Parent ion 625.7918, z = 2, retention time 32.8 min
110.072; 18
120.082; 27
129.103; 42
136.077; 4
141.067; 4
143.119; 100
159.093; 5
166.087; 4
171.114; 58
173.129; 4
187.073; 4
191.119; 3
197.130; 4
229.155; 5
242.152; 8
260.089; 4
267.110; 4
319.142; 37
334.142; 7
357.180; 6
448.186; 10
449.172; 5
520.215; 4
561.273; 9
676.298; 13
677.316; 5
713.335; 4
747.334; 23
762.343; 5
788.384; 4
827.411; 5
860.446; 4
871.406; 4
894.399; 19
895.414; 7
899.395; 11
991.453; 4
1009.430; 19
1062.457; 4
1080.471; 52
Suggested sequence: AVADFADLEHY (prob. 99%)
Modified residues: none | Molecular formula: C57H79N13O19 | Calculated monoisotopic mass: 1249.5615 Da | Precursor error: +6.0 ppm | Explained intensity: 76% | Protein match: ATP-dependent helicase/nuclease subunit A (addA, A0A1M6H9V7) | Residues: 367-377 | Neutral mass: 1249.569 Da | Peptide ends: one end was not made by the enzyme
What each peak is: 110.072: imm(H), 120.082: imm(F), 136.077: imm(Y), 143.119: a2, 171.114: b2, 187.073: int. AD, 242.152: b3, 267.110: int. EH, 319.142: y2, 334.142: int. ADF, 357.180: b4, 448.186: y3, 449.172: int. DFAD, 561.273: y4, 676.298: y5, 747.334: y6, 894.399: y7, 1009.430: y8, 1062.457: y9-H2O, 1080.471: y9

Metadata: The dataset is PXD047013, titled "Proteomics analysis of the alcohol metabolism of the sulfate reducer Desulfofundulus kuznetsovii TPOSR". Source species: Desulfofundulus sp. TPOSR. Peptides were produced with trypsin as the protease. Acquired on Orbitrap Exploris 480 with HCD.